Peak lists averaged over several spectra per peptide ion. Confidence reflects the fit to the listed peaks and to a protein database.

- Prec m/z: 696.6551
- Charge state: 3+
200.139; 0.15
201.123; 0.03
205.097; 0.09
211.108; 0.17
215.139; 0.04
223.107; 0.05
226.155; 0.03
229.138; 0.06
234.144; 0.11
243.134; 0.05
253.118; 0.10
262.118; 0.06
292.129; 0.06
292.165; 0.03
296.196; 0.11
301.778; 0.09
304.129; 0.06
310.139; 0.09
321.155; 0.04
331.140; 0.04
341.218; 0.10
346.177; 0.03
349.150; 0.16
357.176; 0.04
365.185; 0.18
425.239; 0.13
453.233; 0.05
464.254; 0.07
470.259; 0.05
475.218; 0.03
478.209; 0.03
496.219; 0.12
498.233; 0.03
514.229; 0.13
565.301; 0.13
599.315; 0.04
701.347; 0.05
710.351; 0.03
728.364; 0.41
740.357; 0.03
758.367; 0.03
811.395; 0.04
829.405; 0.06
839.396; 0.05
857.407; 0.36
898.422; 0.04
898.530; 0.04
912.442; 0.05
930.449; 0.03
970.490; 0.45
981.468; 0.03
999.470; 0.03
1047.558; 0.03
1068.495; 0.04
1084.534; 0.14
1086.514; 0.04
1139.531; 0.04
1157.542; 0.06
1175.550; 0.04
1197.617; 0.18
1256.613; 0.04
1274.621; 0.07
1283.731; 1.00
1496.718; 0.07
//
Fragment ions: y2 at 234.14, b2 at 292.13, internal LNL at 341.22, internal NLE at 357.18, y3 at 365.19, y4 at 464.25, internal LNLE at 470.26, y5 at 565.30, y10²⁺ at 599.32, y6-H2O at 710.35, y6 at 728.36, y7-H2O at 839.40, y7 at 857.41, y8 at 970.49, y9 at 1084.53, y10 at 1197.62
Proposed sequence: QYEFS[+79.9663]RLNLEYTVMSK 50% / QY[+79.9663]EFSRLNLEYTVMSK 45%
The doubt is over which residue is modified.
Organism: Escherichia coli

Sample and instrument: The sample derives from Escherichia coli. Peptides were fragmented with HCD.